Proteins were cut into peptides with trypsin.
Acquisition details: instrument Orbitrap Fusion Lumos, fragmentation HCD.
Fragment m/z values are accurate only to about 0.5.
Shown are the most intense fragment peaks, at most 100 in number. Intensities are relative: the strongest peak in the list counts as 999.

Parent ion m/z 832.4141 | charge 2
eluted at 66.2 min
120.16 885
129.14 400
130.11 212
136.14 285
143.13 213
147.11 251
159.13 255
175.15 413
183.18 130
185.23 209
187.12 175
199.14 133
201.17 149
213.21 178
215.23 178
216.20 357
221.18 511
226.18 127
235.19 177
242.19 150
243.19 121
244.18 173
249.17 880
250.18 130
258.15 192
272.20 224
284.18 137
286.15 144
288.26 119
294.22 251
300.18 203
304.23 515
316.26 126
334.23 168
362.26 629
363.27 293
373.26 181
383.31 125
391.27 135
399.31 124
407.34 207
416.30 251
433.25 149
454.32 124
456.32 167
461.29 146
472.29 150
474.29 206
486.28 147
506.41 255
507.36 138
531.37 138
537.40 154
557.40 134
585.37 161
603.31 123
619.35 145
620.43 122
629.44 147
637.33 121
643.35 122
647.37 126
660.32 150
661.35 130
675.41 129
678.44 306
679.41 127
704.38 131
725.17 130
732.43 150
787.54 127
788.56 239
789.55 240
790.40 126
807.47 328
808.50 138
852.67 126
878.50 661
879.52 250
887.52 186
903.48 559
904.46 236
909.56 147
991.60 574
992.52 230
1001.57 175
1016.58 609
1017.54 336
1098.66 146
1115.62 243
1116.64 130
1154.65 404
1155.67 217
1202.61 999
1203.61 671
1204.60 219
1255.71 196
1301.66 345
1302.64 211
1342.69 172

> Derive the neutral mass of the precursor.
Using (m/z − 1.00728) × 2, the mass is 1662.814 Da.

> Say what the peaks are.
F immonium 120.16
y1-H2O 129.14
Y immonium 136.14
y1 or a2 147.11
b2 175.15
y2 or a3 294.22
b3-H2O 304.23
b4-H2O 391.27
y3 407.34
y4 506.41
y6 678.44
y6 M+1 679.41
y7 807.47
y7 M+1 808.50
y8 878.50
y8 M+1 879.52
y9 991.60
y9 M+1 992.52
y10 1154.65
y10 M+1 1155.67
y11 1255.71
y12 1342.69

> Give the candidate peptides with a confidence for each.
SSFSTYLAEGDVLFK
How sure: confident, 99%

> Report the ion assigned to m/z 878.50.
Peak m/z 878.50 -> y8: the last 8 residues (AEGDVLFK), charge 1+.

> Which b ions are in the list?
b2.

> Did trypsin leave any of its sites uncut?
Missed cleavages: none.

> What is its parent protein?
Outer dynein arm-docking complex subunit 4 (A0A913WRU2), residues 14 to 28.